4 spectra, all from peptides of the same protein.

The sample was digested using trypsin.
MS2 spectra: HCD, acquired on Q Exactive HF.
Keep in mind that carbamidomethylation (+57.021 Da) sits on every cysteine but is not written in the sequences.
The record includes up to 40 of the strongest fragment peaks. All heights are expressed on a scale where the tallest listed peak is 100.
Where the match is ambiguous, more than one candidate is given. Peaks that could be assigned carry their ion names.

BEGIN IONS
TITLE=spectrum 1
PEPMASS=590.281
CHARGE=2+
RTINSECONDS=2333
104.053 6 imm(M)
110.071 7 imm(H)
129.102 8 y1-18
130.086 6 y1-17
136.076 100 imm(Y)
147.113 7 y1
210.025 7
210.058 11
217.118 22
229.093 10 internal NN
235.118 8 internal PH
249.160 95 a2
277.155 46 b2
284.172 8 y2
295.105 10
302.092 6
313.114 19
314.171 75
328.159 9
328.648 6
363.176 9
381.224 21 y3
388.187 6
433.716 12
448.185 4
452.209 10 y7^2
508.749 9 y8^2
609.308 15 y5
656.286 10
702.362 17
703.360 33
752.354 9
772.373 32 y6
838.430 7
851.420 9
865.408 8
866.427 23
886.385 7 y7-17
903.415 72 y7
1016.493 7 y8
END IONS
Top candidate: YLMYNNPHK
Certainty: 99%
Alternative assignments: -

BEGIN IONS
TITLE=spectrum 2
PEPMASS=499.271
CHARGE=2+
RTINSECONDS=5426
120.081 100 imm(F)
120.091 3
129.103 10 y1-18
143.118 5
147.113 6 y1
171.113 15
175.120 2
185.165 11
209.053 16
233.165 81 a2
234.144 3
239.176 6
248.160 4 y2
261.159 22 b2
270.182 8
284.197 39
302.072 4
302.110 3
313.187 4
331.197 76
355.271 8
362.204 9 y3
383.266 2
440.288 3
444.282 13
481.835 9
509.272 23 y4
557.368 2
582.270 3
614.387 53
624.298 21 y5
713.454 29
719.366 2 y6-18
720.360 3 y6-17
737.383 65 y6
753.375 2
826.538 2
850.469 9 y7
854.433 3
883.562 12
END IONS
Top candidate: FLLDFNTK
Certainty: 99%
Alternative assignments: -
Likely also present: LGLVGILPSK (2+), giving b2 171.113, y2 234.144, b3 284.197, y3 331.197, b4 383.266, b5 440.288, y4 444.282, y5 557.368, y6 614.387, y7 713.454, y8 826.538, y9 883.562

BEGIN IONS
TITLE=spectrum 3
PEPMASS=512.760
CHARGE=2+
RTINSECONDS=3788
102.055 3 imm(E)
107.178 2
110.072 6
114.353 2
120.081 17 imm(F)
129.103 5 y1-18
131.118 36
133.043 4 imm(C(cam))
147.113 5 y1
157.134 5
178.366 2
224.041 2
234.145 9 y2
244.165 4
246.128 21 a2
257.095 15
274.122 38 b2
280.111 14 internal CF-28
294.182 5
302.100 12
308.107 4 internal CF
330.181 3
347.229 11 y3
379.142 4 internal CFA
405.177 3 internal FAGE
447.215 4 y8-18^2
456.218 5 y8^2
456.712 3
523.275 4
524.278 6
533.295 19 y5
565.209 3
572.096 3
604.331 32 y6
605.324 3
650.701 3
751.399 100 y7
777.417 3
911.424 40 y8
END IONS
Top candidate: ICFAGELSK
Certainty: 99%
Alternative assignments: -

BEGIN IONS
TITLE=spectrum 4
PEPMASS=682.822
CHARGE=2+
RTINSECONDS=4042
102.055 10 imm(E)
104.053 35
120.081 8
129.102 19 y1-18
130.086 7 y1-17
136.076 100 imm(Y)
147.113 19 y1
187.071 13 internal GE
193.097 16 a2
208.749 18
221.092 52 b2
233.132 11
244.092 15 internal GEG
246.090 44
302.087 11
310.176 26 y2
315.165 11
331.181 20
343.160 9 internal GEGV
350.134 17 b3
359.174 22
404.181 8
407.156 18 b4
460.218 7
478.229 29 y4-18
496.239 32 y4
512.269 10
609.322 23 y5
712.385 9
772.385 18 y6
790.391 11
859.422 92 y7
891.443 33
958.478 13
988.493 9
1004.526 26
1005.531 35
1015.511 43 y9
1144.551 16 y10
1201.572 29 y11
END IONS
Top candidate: YGEGVSYLGEYK
Certainty: 99%
Alternative assignments: -
Likely also present: GGMILTNDETLAK (2+), giving b3 246.090, b4 359.174, y7 790.391, y8 891.443, y9 1004.526

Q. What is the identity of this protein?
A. Beta-1,6-galactofuranosyltransferase (BSQ49_04365, A0A3S6QNG2, Liquorilactobacillus hordei).

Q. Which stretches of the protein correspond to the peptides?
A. ICFAGELSK (172-180), FLLDFNTK (183-190), YGEGVSYLGEYK (205-216), YLMYNNPHK (247-255).

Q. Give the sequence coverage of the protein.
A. 38 of 337 residues covered (11%).